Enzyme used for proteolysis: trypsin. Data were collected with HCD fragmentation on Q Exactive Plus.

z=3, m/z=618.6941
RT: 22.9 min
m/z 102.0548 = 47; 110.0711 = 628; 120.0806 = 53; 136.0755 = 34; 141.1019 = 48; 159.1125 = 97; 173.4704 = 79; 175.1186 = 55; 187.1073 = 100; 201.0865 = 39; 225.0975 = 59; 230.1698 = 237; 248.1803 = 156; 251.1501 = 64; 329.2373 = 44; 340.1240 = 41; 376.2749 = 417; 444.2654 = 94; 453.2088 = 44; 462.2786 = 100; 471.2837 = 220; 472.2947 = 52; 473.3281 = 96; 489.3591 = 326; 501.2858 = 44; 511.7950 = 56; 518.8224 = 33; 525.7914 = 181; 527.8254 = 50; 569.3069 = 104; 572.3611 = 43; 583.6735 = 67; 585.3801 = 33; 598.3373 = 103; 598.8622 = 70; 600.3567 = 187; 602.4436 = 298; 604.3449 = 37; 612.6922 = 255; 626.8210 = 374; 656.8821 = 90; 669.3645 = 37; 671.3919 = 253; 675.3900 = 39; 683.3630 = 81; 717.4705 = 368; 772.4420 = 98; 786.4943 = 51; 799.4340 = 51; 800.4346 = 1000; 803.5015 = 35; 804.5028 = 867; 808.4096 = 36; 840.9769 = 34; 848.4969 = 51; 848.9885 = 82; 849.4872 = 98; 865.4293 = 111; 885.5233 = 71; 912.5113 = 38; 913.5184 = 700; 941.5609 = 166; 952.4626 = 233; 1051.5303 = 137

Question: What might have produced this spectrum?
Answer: (tmt)-VN(deam)GVAELHSDLIK(tmt) (very strong)

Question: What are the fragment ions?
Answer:
y1 376.2749
y2 489.3591
y3 602.4436
y4 717.4705
y5 804.5028
y6 941.5609
y6++ 471.2837
y7++ 527.8254
b1 329.2373
b2 444.2654
b3 501.2858
b4 600.3567
b5 671.3919
b6 800.4346
b7 913.5184
b8++ 525.7914
b9++ 569.3069
b10++ 626.8210
b11++ 683.3630
y5-H2O 786.4943
y6-H2O++ 462.2786
y7-H2O++ 518.8224
a4 572.3611
a6 772.4420
a7 885.5233
parent-H2O+++ 612.6922
internal AE 201.0865
internal HS 225.0975
internal LH 251.1501
internal HSD 340.1240
internal LHSD 453.2088
immonium E 102.0548
immonium H 110.0711
cleaved tag 230.1698

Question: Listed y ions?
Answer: y1, y2, y3, y4, y5, y6 and y7.

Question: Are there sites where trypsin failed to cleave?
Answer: None were missed.

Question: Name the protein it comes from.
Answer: Alpha-1,4 glucan phosphorylase (CTHT_0039120, G0S3W5, Chaetomium thermophilum), residues 500 to 512.